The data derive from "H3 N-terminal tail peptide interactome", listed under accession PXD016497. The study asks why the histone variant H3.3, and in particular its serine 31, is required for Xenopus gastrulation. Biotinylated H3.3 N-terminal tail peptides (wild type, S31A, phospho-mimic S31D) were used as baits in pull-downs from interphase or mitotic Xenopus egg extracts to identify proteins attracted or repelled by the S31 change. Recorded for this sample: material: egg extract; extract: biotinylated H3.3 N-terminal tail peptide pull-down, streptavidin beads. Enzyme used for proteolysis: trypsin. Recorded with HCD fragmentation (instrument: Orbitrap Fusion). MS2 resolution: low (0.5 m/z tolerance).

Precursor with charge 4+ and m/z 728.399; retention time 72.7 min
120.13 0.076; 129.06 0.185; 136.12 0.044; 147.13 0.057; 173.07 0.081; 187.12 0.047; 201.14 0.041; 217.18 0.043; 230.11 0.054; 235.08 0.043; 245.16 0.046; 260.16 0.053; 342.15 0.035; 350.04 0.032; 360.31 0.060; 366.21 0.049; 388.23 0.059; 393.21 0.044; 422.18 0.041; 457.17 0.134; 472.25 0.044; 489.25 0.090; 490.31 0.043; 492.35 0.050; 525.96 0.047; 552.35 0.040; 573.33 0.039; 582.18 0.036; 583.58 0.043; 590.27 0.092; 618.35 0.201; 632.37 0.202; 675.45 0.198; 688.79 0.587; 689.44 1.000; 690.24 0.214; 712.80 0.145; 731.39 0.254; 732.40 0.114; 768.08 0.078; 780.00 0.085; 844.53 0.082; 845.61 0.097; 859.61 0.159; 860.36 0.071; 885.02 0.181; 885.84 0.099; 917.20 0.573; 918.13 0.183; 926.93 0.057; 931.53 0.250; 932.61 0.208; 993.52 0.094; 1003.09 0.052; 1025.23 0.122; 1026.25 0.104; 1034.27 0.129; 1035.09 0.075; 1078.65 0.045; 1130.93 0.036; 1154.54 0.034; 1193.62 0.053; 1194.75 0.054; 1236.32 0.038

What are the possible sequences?
DLPRIEGRPGATLPPM(ox)DFSILETKLK (high, 99%)

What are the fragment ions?
mz,ion
147.13,y(1)+
260.16,y(2)+
388.23,y(3)+
489.25,y(4)+
245.16,y(4)++
618.35,y(5)+
731.39,y(6)+
366.21,y(6)++
844.53,y(7)+
931.53,y(8)+
1078.65,y(9)+
1193.62,y(10)+
768.08,y(13)++
632.37,b(12)++
688.79,b(13)++
859.61,b(16)++
917.20,b(17)++
1034.27,b(19)++
129.06,y(1)-H2O+
472.25,y(4)-NH3+
1025.23,b(19)-H2O++
201.14,a(2)+
120.13,immonium F
732.40,y(6)+ 13C

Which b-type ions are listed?
b12, b13, b16, b17 and b19.

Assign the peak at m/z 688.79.
m/z 688.79 corresponds to b(13)++, i.e. the first 13 residues (DLPRIEGRPGATL), charge 2+.